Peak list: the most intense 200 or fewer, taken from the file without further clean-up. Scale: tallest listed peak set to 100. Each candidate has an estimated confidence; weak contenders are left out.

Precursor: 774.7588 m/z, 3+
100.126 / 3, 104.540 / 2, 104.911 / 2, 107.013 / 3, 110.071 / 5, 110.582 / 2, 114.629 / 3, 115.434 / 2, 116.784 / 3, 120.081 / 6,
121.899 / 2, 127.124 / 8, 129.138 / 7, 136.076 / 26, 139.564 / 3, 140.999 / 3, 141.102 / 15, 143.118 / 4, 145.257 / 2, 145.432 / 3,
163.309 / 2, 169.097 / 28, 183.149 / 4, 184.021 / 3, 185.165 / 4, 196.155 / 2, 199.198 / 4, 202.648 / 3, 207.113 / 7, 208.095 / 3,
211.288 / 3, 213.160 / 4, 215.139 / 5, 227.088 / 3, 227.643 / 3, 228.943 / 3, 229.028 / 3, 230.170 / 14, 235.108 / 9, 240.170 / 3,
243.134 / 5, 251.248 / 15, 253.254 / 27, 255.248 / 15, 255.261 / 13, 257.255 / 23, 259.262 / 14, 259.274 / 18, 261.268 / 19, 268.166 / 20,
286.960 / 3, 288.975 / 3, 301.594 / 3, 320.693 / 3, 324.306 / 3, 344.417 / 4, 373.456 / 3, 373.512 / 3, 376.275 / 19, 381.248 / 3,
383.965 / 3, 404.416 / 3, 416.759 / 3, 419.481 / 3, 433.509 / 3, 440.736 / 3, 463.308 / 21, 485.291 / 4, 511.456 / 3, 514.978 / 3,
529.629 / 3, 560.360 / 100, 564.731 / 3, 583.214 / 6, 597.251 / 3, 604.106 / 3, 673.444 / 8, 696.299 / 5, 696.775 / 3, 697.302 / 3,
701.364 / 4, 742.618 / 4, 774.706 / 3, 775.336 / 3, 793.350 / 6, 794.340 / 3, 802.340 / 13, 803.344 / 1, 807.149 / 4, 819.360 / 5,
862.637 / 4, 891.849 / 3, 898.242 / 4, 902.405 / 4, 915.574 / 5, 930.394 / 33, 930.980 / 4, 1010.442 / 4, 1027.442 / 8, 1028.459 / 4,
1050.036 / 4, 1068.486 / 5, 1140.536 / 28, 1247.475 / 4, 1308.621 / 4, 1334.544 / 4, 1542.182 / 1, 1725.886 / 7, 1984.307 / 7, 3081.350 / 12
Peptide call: YAIDSHDQPIPAVIEIPSK[TMT6plex]
Conf.: 99%
Other possibilities: none close
PTMs: a TMT 6/10/11-plex tag on K19
Molecular formula: C103[13C]4H169N24[15N]O32
Calculated mass: 2321.2470 Da
Matched intensity: 42%
Cleavages seen: 11 of 18
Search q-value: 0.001
From protein: V-type proton ATPase subunit F (MGAL_10B055162, A0A8B6EJ15)
Protein positions: 79-97
Peak assignments: 110.071 imm. H, 127.124 reporter ion, 129.138 reporter ion, 136.076 imm. Y, 207.113 a2, 230.170 tag ion, 235.108 b2, 268.166 internal PAV, 376.275 y1, 381.248 internal IPAV, 463.308 y2, 560.360 y3, 673.444 y4, 802.340 b7, 803.344 b7 13C, 902.405 a8, 915.574 y6, 930.394 b8, 1027.442 b9, 1140.536 b10, 1308.621 b12

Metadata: Sample from Mytilus galloprovincialis. The sample: run type: fraction series; material: hemocytes; tmt mix: 5 control and 5 Vibrio splendidus infected pools; fraction: high pH fraction 4. Enzymatic digestion was performed using trypsin. The mass spectrometer was LTQ Orbitrap Elite.